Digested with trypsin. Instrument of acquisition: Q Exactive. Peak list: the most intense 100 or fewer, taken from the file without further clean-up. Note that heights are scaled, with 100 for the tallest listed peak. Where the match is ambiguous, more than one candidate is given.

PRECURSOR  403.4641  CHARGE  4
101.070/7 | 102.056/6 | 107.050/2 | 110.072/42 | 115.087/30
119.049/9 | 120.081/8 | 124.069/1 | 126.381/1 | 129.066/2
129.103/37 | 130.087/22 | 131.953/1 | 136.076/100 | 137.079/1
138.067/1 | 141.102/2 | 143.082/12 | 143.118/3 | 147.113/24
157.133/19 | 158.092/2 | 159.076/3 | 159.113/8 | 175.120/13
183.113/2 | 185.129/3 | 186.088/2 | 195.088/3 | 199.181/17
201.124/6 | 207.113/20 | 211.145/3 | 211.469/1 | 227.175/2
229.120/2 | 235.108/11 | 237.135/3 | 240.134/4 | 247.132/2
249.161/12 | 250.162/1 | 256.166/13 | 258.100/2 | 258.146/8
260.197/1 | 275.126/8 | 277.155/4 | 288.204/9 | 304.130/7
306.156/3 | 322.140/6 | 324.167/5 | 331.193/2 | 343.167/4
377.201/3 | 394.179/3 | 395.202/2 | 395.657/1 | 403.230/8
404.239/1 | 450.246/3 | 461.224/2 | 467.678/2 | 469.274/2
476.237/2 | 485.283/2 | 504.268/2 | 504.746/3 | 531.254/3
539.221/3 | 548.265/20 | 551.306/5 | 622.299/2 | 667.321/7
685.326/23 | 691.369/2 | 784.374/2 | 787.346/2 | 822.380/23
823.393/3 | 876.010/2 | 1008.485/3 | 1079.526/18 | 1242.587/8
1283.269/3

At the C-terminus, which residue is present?
It is lysine (K).

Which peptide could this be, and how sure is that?
AAIIYASVHHGNTEK
Assignment confidence: high, 99%
Could also be: nothing close

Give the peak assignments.
Imm-E at 102.06, Imm-H at 110.07, a(2) at 115.09, y(1)-H2O at 129.10, y(1)-NH3 at 130.09, Imm-Y at 136.08, Imm-Y M+1 at 137.08, b(2) at 143.08, y(1) at 147.11, internal AI-CO at 157.13, internal AS at 159.08, internal AI at 185.13, internal HG at 195.09, internal II-CO at 199.18, internal YA-CO at 207.11, internal II at 227.18, internal YA at 235.11, internal VH at 237.14, internal HH-CO at 247.13, internal IY-CO at 249.16, internal IY-CO M+1 at 250.16, b(3) at 256.17, y(2)-H2O at 258.15, internal HH at 275.13, internal IY at 277.16, internal YAS-H2O at 304.13, internal SVH-H2O at 306.16, internal YAS at 322.14, internal SVH at 324.17, y(6)^2 at 343.17, y(3) at 377.20, internal ASVH at 395.20, y(8)^2 at 461.22, y(9)^2 at 504.75, y(10)-H2O^2 at 531.25, y(5) at 548.27, y(6)-H2O at 667.32, y(6) at 685.33, y(7) at 822.38, y(9) at 1008.49, y(10) at 1079.53, y(11) at 1242.59

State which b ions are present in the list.
b2 and b3.

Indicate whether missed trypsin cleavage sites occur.
No.

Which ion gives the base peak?
The identity of the m/z 136.076 peak is Imm-Y: the immonium ion of tyrosine.

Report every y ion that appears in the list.
y1, y3, y5, y6, y7, y8, y9, y10 and y11.